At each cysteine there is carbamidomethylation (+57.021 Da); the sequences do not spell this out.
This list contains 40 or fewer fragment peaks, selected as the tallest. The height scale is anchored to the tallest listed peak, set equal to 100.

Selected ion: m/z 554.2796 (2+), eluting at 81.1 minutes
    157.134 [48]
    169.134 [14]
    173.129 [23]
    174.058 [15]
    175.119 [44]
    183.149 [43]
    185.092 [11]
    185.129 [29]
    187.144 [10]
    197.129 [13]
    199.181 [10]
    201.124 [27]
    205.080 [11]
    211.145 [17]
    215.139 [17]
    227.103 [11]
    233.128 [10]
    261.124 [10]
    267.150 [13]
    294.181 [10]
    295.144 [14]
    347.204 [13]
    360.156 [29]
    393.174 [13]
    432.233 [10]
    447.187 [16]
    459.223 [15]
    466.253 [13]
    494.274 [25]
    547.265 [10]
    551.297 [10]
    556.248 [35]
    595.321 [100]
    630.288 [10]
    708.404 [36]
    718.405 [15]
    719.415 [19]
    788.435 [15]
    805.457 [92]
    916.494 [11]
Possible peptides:
#1 (+42.01)-MEPITFTAR | 99%
Modifications: acetylation on the N-terminus
Molecular formula: C49H78N12O15S
Precursor mass error: +1.5 ppm
Bond coverage: 7 of 8
Protein's organism: Homo sapiens
Observed mass: 1106.545 Da
Order taken from the database: T7-A8
Matched peaks: 595.321 (y5+), 805.457 (y7+), 175.119 (y1+), 708.404 (y6+), 494.274 (y4+), 174.058 (b1+), 788.435 (y7-NH3+), 347.204 (y3+), 916.494 (y8-H2O+)

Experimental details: Taxonomy: Homo sapiens. Sample conditions: extract: multiplexed inhibitor bead enrichment, on-bead trypsin digestion; method: Q Exactive LC-MS/MS. enzyme=trypsin. Method used for fragmentation: HCD.